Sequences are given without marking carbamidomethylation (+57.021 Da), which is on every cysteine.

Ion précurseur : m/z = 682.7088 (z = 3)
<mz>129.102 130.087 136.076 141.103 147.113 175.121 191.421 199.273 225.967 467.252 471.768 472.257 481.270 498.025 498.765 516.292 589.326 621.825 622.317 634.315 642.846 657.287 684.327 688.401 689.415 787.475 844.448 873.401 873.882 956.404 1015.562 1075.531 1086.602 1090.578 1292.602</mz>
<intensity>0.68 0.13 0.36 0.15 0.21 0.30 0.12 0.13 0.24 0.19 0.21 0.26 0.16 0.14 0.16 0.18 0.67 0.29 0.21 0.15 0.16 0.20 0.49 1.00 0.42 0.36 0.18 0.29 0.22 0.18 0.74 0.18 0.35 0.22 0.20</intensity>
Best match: QKHPELQVAGGNVVTAAQAK (very likely, 90%)
Calculated mass: 2045.1018 Da
Error: +1.4 ppm
Intensity explained: 52%
Bond coverage: 6 of 19
Stretches of unproven order: Q1-V8, G10-N12, T15-A19
Peak annotations:
| m/z | ion |
|---|---|
| 147.113 | y1 |
| 589.326 | y6 |
| 688.401 | y7 |
| 787.475 | y8 |
| 1015.562 | y11 |
| 1086.602 | y12 |
| 516.292 | b9^2 |
| 129.102 | y1-18 |
| 130.087 | y1-17 |
| 844.448 | b7-17 |
| 471.768 | b8-18^2 |
| 472.257 | b8-17^2 |
| 621.825 | b12-17^2 |

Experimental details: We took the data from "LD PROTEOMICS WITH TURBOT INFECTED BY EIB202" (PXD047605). This sample is of Scophthalmus maximus origin. Conditions of this sample: material: liver lipid droplets; time: 48 hours post-injection; treatment: PBS injection (control). Protease for the digest: trypsin. These are HCD spectra acquired on Q Exactive HF.